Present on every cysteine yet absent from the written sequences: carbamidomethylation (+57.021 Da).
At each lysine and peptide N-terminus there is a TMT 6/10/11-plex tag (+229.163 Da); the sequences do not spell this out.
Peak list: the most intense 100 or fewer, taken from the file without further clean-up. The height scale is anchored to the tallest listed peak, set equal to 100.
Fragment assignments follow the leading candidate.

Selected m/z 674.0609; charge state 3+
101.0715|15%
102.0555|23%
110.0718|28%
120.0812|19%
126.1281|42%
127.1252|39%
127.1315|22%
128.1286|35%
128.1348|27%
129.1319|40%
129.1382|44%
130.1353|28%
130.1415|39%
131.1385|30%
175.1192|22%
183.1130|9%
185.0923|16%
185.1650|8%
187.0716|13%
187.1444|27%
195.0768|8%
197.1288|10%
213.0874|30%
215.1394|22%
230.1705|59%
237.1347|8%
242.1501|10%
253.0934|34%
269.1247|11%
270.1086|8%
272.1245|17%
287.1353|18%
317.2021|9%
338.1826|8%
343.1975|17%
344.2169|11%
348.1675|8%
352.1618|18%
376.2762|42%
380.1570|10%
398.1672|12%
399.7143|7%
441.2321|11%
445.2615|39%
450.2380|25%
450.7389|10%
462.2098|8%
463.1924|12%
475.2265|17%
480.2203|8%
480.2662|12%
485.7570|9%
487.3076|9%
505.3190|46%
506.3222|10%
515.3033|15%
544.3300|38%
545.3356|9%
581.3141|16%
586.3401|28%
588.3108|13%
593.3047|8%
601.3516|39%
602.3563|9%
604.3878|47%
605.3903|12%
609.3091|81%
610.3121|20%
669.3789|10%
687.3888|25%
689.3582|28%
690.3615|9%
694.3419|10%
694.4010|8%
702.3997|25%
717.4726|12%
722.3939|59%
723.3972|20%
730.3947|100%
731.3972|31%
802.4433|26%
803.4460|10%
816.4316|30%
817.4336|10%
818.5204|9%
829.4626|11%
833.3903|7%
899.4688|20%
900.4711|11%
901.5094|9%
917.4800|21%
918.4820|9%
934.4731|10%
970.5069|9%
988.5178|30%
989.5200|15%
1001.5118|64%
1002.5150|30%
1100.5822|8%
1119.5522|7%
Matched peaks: 376.2762: y1 +K, 505.3190: y2 +E, 604.3878: y3 +V, 717.4726: y4 +L, 818.5204: y5 +T, 515.3033: b3 +VGE, 586.3401: b4 +A, 687.3888: b5 +T, 816.4316: b6 +E, 917.4800: b7 +T, 988.5178: b8 +A, 669.3789: b5-H2O, 899.4688: b7-H2O, 970.5069: b8-H2O, 487.3076: a3, 102.0555: E immonium, 230.1705: cleaved tag, 126.1281: tag reporter, 127.1252: tag reporter, 127.1315: tag reporter, 128.1286: tag reporter, 128.1348: tag reporter, 129.1319: tag reporter, 129.1382: tag reporter, 130.1353: tag reporter, 130.1415: tag reporter, 131.1385: tag reporter, 506.3222: y2 isotope, 605.3903: y3 isotope, 817.4336: b6 isotope, 900.4711: b7-H2O isotope, 918.4820: b7 isotope, 989.5200: b8 isotope
Candidate peptides: {"VGEATETALTTLVEK": 0.99}
PTMs: only the fixed ones | Theoretical neutral mass: 2019.1505 Da | Precursor error: +5.1 ppm | Share of listed intensity explained: 40% | Bond coverage: 11 of 14 | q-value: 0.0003 | Source protein: Sarcoplasmic/endoplasmic reticulum calcium ATPase 1 (Atp2a1, Q8R429) | Protein positions: 437-451 | Order not shown by the fragments: V1-E3, L9-T10

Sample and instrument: Origin (species): Mus musculus. Experimental condition: material: skeletal muscle. Protease: trypsin. Recorded on Q Exactive HF.